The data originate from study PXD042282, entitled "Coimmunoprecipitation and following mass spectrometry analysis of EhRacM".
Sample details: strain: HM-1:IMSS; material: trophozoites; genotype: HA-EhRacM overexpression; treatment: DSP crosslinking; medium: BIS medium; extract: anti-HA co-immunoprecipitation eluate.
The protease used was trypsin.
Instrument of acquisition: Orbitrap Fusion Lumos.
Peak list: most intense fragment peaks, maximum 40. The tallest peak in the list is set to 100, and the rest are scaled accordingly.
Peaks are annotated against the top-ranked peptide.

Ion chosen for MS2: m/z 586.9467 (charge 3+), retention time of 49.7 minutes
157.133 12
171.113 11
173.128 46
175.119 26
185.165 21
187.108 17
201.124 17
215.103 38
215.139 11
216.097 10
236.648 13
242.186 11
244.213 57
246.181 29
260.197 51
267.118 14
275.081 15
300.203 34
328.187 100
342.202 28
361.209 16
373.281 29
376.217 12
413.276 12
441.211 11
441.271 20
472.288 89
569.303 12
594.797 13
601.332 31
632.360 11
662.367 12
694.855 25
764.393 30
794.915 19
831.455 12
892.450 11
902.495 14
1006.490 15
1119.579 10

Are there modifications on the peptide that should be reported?
Yes. To report: carbamidomethylation on C2.

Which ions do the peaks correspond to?
175.119 y1 +R, 472.288 y4 +PSL, 236.648 y4²⁺, 601.332 y5 +E, 764.393 y6 +Y, 892.450 y7 +Q, 1006.490 y8 +N, 1119.579 y9 +L, 275.081 b2 +NC[Carbamidomethyl]

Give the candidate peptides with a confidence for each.
NC[Carbamidomethyl]VEHLNQYEPSLR
How sure: 99%

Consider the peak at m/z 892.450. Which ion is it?
m/z 892.450 represents y7, namely the last 7 residues (QYEPSLR), charge 1+.

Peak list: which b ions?
b2.

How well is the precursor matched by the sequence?
Calculation gives m/z 586.9458, hence an error of +1.6 ppm.

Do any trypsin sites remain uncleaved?
No, none.